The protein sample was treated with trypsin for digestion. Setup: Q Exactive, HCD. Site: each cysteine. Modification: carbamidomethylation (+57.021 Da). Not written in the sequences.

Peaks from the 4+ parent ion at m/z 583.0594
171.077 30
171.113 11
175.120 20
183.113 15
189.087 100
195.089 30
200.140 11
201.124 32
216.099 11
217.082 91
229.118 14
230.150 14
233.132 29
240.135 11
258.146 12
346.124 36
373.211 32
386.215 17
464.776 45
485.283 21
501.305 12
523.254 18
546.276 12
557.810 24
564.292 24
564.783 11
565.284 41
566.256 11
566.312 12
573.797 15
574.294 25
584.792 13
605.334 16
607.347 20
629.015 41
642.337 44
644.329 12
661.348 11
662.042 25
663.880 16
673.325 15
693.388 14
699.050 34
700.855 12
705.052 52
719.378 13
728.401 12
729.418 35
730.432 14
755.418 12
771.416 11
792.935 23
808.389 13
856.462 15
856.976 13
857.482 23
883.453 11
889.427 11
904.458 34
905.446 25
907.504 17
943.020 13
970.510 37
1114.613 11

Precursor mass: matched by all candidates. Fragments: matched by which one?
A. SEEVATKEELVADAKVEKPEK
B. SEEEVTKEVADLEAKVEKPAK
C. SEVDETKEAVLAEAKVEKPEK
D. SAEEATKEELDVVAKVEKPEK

It's A: SEEVATKEELVADAKVEKPEK.

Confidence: secure
Assignments: 171.113 = int. VA; 189.087 = a2; 200.140 = int. AK; 201.124 = int. EV-CO; 217.082 = b2; 229.118 = int. EV; 230.150 = int. TK; 258.146 = y2-H2O; 346.124 = b3; 373.211 = y3; 464.776 = y8²⁺; 501.305 = y4; 557.810 = y10²⁺; 605.334 = y16³⁺; 607.347 = y11²⁺; 629.015 = y17³⁺; 662.042 = y18³⁺; 663.880 = y12²⁺; 705.052 = y19³⁺; 728.401 = y13²⁺; 729.418 = y6; 792.935 = y14²⁺; 856.976 = y15²⁺; 857.482 = y15²⁺ isotope; 907.504 = y16²⁺; 943.020 = y17²⁺; 970.510 = b18-NH3²⁺; 1114.613 = y10